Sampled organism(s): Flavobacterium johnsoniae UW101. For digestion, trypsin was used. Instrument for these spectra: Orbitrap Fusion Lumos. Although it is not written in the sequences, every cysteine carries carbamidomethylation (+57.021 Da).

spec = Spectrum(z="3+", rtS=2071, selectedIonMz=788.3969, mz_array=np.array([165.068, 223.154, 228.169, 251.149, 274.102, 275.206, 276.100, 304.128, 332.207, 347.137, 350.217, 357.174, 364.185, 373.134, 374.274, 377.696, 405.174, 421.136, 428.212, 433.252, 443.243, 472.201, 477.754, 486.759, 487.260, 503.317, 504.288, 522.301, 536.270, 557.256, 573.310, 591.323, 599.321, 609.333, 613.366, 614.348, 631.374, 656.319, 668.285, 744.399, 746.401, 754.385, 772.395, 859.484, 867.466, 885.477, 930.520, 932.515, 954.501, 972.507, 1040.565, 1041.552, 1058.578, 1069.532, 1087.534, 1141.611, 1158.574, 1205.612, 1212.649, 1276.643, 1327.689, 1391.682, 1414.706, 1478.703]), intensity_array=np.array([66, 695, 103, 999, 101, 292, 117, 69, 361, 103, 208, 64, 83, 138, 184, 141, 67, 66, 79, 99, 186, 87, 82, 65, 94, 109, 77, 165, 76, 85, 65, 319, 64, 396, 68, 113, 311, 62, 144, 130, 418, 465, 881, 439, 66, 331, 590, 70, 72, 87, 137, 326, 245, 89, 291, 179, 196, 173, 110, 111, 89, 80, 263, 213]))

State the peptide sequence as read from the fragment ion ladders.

In neutral form, the 3+ precursor at m/z 788.3969 has a mass of 2362.169 Da.

Beginning at water plus a proton (19.018), read the y ions from the C-terminus:
y2 275.206: +256.188 = tentatively K + K
y3 374.274: +99.068 = V
y4 503.317: +129.043 = E
y5 631.374: +128.057 = Q
y6 746.401: +115.027 = D
y7 859.484: +113.083 = L/I
y8 930.520: +71.036 = A
y9 1058.578: +128.058 = Q
y10 1205.612: +147.034 = M(+15.99)
y11 1276.643: +71.031 = A
y12 1391.682: +115.039 = D
y13 1478.703: +87.021 = S
From: last y ion; to: whole peptide (MH+); difference: 884.47 = an unresolved gap

From a start of one proton (1.007), the b ions read from the N-terminal end:
b2 251.149: +250.142 = a gap (could be H + L/I, in either order)
b3 350.217: +99.068 = V
b5 522.301: +172.084 = a gap (could be A + T, in either order)
b6 609.333: +87.032 = S
b7 772.395: +163.062 = Y
b8 885.477: +113.082 = L/I
b9 972.507: +87.030 = S
b10 1087.534: +115.027 = D
b11 1158.574: +71.040 = A

Partial sequence: [250.142 Da]V[172.084 Da]SYLSDAM[+15.9949]QALDQEV[256.188 Da]. Any L could be I.

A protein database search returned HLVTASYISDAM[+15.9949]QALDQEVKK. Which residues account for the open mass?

HL weighs 250.143, for the gap of 250.142.
TA weighs 172.085, for the gap of 172.084.
KK weighs 256.190, for the gap of 256.188.
The peptide's calculated mass is 2362.184 Da.

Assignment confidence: 0.99
Interpreted peaks: {"223.154": "a2", "228.169": "internal-VK", "251.149": "b2", "274.102": "internal-SDA", "275.206": "y2", "276.100": "internal-M[+15.9949]Q", "332.207": "b3-H2O", "347.137": "internal-AM[+15.9949]Q", "350.217": "b3", "357.174": "internal-LDQ", "364.185": "internal-SYI", "373.134": "internal-DQE", "374.274": "y3", "377.696": "b7-H2O 2+", "421.136": "internal-SDAM[+15.9949]", "428.212": "internal-QALD", "433.252": "b4-H2O", "443.243": "b8 2+", "472.201": "internal-DQEV", "477.754": "b9-H2O 2+", "486.759": "b9 2+", "503.317": "y4", "504.288": "b5-H2O", "522.301": "b5", "591.323": "b6-H2O", "609.333": "b6", "613.366": "y5-H2O", "614.348": "y5-NH3", "631.374": "y5", "744.399": "a7", "746.401": "y6", "754.385": "b7-H2O", "772.395": "b7", "859.484": "y7", "867.466": "b8-H2O", "885.477": "b8", "930.520": "y8", "954.501": "b9-H2O", "972.507": "b9", "1040.565": "y9-H2O", "1041.552": "y9-NH3", "1058.578": "y9", "1069.532": "b10-H2O", "1087.534": "b10", "1141.611": "y10-CH4SO", "1158.574": "b11", "1205.612": "y10", "1212.649": "y11-CH4SO", "1276.643": "y11", "1391.682": "y12", "1414.706": "y13-CH4SO", "1478.703": "y13"}